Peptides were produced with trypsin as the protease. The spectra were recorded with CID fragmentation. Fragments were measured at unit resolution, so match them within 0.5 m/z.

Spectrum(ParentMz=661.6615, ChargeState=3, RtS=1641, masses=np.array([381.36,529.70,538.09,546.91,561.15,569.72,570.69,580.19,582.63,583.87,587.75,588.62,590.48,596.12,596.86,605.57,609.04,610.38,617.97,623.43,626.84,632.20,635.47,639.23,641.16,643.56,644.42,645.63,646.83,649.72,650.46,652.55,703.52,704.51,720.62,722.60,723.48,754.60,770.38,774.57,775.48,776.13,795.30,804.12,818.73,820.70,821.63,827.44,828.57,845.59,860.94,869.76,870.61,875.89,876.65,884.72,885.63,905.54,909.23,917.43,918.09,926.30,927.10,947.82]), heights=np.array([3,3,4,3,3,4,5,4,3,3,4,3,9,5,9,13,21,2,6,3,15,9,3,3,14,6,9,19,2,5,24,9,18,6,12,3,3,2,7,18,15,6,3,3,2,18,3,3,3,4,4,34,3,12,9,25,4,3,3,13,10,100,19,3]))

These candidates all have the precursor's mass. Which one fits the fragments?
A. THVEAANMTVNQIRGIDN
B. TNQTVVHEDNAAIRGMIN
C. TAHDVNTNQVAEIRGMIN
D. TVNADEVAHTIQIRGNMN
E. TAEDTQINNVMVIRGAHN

B, namely TNQTVVHEDNAAIRGMIN. The b and y ions that match come to 4 for A, 18 for B, 8 for C, 4 for D and 3 for E.

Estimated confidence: 0.99
Fragment ions: b17++ (926.30), b16++ (869.76), y16++ (884.72), y6 (703.52), y7 (774.57), y15++ (820.70), b12++ (641.16), b11++ (605.57), y13++ (720.62), y5 (590.48), y6 isotope (704.51), b6 (643.56), y8 (845.59)